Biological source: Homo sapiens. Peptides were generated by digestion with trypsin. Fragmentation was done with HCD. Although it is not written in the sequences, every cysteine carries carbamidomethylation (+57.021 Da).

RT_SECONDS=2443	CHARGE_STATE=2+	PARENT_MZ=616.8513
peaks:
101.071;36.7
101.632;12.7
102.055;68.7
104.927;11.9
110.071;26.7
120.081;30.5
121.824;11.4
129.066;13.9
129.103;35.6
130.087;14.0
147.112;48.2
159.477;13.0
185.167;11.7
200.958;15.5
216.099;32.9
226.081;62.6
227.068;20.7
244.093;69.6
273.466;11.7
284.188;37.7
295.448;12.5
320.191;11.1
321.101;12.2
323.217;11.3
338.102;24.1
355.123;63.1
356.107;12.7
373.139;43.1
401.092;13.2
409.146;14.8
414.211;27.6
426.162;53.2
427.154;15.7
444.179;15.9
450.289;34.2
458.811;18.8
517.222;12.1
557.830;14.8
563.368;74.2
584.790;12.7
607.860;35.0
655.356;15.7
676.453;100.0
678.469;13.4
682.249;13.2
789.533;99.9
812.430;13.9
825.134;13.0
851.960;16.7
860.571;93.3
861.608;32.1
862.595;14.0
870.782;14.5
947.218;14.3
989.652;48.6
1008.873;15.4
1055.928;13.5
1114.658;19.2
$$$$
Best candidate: ENEALLLRFK
Probability correct: 0.99
Not ruled out: none
Modified residues: none | Monoisotopic mass: 1231.6925 Da | Protein: Fermitin family homolog 2 (FERMT2, Q96AC1) | Neutral mass: 1231.688 Da | Order taken from the database: E1-N2, R8-F9
Fragment assignments: y5 = 676.453 | y6 = 789.533 | y7 = 860.571 | y4 = 563.368 | b2 = 244.093 | a1 = 102.055 | b3-H2O = 355.123 | b2-H2O = 226.081 | b4-H2O = 426.162 | y1 = 147.112 | b3 = 373.139 | y1-H2O = 129.103 | prec-H2O^2 = 607.860 | y3 = 450.289 | a2 = 216.099 | imm(F) = 120.081 | b2-NH3 = 227.068 | b4 = 444.179 | b4-NH3 = 427.154 | y1-NH3 = 130.087 | b3-NH3 = 356.107